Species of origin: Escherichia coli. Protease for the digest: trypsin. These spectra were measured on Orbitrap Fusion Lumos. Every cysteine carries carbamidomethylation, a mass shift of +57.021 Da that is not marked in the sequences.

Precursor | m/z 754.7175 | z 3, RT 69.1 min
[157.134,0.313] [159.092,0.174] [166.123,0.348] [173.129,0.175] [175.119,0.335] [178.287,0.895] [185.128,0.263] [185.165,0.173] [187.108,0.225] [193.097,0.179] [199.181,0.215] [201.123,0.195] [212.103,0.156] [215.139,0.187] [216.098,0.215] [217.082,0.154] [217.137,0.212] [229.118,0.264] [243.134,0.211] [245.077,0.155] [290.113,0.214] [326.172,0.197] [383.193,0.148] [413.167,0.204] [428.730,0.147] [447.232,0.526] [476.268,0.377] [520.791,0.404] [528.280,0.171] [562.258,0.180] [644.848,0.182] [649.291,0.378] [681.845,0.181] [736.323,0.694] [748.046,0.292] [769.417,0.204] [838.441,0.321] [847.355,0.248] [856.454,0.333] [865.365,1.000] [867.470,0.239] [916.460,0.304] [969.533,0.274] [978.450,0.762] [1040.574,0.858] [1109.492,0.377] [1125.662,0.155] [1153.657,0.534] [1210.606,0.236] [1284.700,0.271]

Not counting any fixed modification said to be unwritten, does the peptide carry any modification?
No, none.

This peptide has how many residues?
20 residues.

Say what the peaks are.
157.134 is int. LA-CO, 173.129 is int. SL-CO, 175.119 is y1, 185.128 is int. LA, 201.123 is int. SL, 215.139 is int. EI-CO, 216.098 is int. QS, 217.082 is int. ES, 243.134 is int. EI, 428.730 is b7^2, 447.232 is y4, 476.268 is b8-H2O^2, 520.791 is b9^2, 528.280 is b4, 562.258 is y5, 649.291 is y6, 736.323 is y7, 769.417 is b6, 838.441 is b7-H2O, 847.355 is y8-H2O, 856.454 is b7, 865.365 is y8, 969.533 is b8, 978.450 is y9, 1040.574 is b9, 1109.492 is y10, 1125.662 is a10, 1153.657 is b10, 1284.700 is b11

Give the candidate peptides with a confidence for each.
REEILQSLALMLESSDGSQR
How sure: 0.99

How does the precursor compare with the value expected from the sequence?
Calculation gives m/z 754.7180, hence an error of -0.7 ppm.